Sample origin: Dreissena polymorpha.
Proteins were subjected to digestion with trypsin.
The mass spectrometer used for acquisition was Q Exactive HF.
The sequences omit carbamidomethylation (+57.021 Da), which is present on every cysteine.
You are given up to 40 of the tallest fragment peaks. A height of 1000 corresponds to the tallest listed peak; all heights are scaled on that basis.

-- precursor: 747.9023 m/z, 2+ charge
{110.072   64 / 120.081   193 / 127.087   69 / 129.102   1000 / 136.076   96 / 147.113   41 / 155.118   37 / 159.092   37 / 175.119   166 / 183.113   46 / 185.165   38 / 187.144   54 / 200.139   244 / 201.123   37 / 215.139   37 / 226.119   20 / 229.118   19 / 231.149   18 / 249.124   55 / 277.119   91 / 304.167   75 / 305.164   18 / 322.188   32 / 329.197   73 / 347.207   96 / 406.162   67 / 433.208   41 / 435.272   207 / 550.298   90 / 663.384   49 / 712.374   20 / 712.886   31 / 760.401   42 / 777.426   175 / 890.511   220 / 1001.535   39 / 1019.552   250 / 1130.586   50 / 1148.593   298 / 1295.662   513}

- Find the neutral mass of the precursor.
  Take the m/z, subtract 1.00728, multiply what remains by 2, and you get 1493.790 Da.

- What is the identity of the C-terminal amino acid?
  R, arginine.

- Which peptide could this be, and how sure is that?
  AKFEELNIDLFR
Assignment confidence: 99%

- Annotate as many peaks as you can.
  1295.662 = y10, 1148.593 = y9, 1019.552 = y8, 200.139 = b2, 890.511 = y7, 435.272 = y3, 120.081 = Imm-F, 777.426 = y6, 175.119 = y1, 347.207 = b3, 277.119 = FE internal, 550.298 = y4, 329.197 = b3-H2O, 406.162 = FEE internal, 249.124 = FE-CO internal, 1130.586 = y9-H2O, 663.384 = y5, 183.113 = b2-NH3, 760.401 = y6-NH3, 1001.535 = y8-H2O, 201.123 = ID-CO internal, 322.188 = y2, 229.118 = ID internal, 305.164 = y2-NH3

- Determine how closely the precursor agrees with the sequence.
  +1.5 ppm, based on a calculated m/z of 747.9012.

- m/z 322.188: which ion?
  The peak at m/z 322.188 is the ion y2, which here means the last 2 residues (FR), charge 1+.